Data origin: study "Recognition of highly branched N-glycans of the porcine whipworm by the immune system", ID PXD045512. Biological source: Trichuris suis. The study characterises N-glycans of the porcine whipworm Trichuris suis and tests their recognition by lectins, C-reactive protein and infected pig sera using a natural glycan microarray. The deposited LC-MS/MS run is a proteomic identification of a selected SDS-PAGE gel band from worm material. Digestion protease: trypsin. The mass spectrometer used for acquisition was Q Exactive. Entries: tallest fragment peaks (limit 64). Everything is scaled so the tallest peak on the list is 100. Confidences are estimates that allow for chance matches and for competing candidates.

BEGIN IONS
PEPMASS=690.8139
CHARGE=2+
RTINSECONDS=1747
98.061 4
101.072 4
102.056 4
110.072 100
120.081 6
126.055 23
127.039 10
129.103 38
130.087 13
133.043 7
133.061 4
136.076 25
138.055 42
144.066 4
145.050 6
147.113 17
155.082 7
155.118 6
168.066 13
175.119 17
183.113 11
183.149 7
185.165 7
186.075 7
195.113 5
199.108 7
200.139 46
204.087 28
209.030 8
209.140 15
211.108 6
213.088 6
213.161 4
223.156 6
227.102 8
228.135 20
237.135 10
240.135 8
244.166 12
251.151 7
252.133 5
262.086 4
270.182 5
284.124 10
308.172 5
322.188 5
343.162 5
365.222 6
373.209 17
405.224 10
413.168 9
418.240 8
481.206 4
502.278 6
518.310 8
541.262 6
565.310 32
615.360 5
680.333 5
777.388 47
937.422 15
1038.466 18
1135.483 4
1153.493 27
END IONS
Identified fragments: 120.08 is imm. F; 133.04 is imm. C(cam); 175.12 is y1; 200.14 is a2; 211.11 is b2-NH3; 228.14 is b2; 343.16 is b3; 418.24 is y4; 565.31 is y5; 680.33 is y6; 777.39 is y7; 937.42 is y8; 1038.47 is y9; 1135.48 is y10-H2O; 1153.49 is y10
Interpretation: NLDTC[+57.0215]PDFGSVR
Estimated confidence: near certain, 99%
Molecular formula: C57H89N17O21S; Cleavages seen: 8 of 11; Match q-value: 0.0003; Protein: Abnormal cell migration protein 18-like fibronectin type I domain-containing protein (M513_12534, A0A085LNQ4); Location: 30-41; Organism: Trichuris suis; Stretches of unproven order: N1-L2, G9-V11